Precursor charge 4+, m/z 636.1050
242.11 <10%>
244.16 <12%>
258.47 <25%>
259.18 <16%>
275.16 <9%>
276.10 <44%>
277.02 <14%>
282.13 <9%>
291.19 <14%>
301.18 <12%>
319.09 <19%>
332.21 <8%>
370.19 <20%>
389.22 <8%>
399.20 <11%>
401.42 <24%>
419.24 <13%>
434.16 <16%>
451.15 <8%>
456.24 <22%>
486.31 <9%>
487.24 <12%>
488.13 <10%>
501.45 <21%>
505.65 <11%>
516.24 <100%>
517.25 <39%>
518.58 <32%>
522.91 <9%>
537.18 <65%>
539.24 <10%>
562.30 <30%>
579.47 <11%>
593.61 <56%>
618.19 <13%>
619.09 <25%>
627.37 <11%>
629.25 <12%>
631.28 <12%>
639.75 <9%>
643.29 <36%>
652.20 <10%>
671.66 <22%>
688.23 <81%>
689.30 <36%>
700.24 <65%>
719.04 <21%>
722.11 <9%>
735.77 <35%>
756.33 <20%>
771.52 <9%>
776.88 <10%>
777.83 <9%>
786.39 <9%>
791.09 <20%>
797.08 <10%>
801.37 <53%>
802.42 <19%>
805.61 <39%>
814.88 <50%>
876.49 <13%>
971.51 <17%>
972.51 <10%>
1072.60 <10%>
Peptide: FQLAGHHPIALVGGATGLIGDPSGKK 0.99
Modifications: none | Formula: C115H185N33O32 | Calculated monoisotopic mass: 2540.3863 Da | Mass error: +1.8 ppm | Bonds covered: 17 of 25 | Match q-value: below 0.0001 | Protein's organism: Bacillus subtilis | Measured neutral mass: 2540.391 Da | Residues the ladder does not order: F1-Q2, A4-H7, P8-I9, A10-L11, A15-T16
Interpreted peaks: 275.16 y2 | 276.10 b2 | 332.21 y3 | 389.22 b3 | 419.24 y4 | 486.31 y10(2+) | 501.45 b9(2+) | 516.24 y5 | 537.18 b10(2+) or y11(2+) | 593.61 b11(2+) | 629.25 y14(2+) | 631.28 y6 | 643.29 b12(2+) | 671.66 b13(2+) | 688.23 y7 | 689.30 y7 isotope | 700.24 b14(2+) | 735.77 y16(2+) or b15(2+) | 776.88 b16-H2O(2+) | 786.39 b16(2+) | 801.37 y8 | 802.42 y8 isotope | 805.61 b17-H2O(2+) | 814.88 b17(2+) | 876.49 y19(2+) | 971.51 y10 | 972.51 y10 isotope | 1072.60 y11 or b10

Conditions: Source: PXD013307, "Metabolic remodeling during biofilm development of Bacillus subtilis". This one is from Bacillus subtilis subsp. subtilis NCIB 3610 = ATCC 6051 = DSM 10. Sample details: strain: NCIB 3610; material: pellicle biofilm cells; time: 32 h. Enzyme: trypsin. The fragments were produced by HCD. Fragment m/z values are accurate only to about 0.5.